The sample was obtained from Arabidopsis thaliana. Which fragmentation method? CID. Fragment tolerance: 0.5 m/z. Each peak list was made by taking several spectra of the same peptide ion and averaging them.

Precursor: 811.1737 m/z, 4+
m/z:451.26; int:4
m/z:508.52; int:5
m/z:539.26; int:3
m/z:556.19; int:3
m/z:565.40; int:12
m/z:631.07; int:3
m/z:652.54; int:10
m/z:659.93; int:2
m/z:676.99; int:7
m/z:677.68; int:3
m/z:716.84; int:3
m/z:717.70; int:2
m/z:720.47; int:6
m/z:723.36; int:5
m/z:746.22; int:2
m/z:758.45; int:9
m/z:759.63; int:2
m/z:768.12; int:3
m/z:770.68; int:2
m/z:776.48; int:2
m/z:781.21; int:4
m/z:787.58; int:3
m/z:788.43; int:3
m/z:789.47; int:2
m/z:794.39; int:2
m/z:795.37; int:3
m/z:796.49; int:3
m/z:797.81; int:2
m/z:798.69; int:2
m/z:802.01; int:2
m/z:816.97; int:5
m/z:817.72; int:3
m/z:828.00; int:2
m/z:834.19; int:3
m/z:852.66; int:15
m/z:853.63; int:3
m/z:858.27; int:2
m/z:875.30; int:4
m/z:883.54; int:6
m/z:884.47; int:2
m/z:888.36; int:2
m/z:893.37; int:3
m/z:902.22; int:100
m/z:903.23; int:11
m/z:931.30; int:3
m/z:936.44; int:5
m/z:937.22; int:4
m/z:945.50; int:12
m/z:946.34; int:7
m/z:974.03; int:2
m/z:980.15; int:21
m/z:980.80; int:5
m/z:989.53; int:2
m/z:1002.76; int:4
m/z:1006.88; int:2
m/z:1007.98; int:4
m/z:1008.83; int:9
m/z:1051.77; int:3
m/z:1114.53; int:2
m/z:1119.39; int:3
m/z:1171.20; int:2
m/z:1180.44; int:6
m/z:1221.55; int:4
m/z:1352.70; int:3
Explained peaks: y1 at 451.26 | y2 at 508.52 | y3 at 565.40 | y4 at 652.54 | y5 at 723.36 | y6 at 883.54 | y11 at 1352.70 | b13++ at 816.97 | b14++ at 852.66 | b15++ at 902.22 | b16++ at 945.50 | b18++ at 1051.77 | b12-H2O++ at 758.45 | y6 isotope at 884.47
First choice: (itraq8)-NTLAGHSGYLNTVAVSPDGSLC(cam)ASGGK(itraq8) (confidence 99%)
Formula: C124[13C]14H225N39[15N]2O46S
Explained intensity: 50%
Bond coverage: 11 of 26
Source protein: Small ribosomal subunit protein RACK1y (RACK1B, Q9C4Z6)
Protein positions: 187-213
Protein's organism: Arabidopsis thaliana